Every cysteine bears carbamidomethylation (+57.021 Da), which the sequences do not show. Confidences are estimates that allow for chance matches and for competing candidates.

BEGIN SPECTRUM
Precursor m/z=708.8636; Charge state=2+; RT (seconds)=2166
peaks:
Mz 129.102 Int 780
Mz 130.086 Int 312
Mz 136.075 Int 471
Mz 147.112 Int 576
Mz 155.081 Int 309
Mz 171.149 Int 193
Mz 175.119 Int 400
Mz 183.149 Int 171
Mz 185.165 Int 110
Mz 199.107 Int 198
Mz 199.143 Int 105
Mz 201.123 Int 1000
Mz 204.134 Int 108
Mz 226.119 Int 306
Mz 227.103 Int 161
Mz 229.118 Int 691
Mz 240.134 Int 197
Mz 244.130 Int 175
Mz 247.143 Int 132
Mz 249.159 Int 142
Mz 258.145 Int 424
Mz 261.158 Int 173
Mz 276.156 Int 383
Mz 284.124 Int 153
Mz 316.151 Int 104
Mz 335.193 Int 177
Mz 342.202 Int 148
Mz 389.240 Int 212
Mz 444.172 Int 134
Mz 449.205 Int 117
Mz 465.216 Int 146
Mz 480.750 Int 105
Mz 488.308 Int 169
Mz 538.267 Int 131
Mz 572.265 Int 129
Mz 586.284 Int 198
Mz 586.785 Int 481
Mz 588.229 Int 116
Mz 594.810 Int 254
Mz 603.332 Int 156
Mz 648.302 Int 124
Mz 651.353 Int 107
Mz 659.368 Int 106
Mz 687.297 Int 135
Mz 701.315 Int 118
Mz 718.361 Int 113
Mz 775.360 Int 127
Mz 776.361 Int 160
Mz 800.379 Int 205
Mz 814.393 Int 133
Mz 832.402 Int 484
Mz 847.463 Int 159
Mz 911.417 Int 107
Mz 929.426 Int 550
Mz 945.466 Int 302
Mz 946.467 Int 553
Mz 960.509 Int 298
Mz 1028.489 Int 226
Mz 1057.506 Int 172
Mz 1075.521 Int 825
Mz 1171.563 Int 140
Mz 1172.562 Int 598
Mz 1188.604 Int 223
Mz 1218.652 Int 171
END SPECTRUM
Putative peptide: DLLDKNDDVIEK (99%)
Modified residues: none; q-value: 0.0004; Measured neutral mass: 1415.713 Da; Order not fixed by the main ion series: none
Marked peaks: 129.102 = y_1-H2O, 130.086 = y_1-NH3, 147.112 = y_1, 201.123 = a_2, 229.118 = b_2, 244.130 = internal DK, 258.145 = y_2-H2O, 276.156 = y_2, 342.202 = b_3, 389.240 = y_3, 444.172 = internal NDDV, 465.216 = b_8++, 480.750 = y_8++, 488.308 = y_4, 538.267 = y_9++, 594.810 = y_10++, 603.332 = y_5, 651.353 = y_11++, 718.361 = y_6, 814.393 = b_7, 832.402 = y_7, 911.417 = b_8-H2O, 929.426 = b_8, 960.509 = y_8, 1028.489 = b_9, 1057.506 = y_9-H2O, 1075.521 = y_9, 1188.604 = y_10

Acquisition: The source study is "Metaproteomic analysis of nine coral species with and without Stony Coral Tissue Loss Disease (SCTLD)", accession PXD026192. Digestion: trypsin. Instrument for these spectra: Orbitrap Fusion Lumos.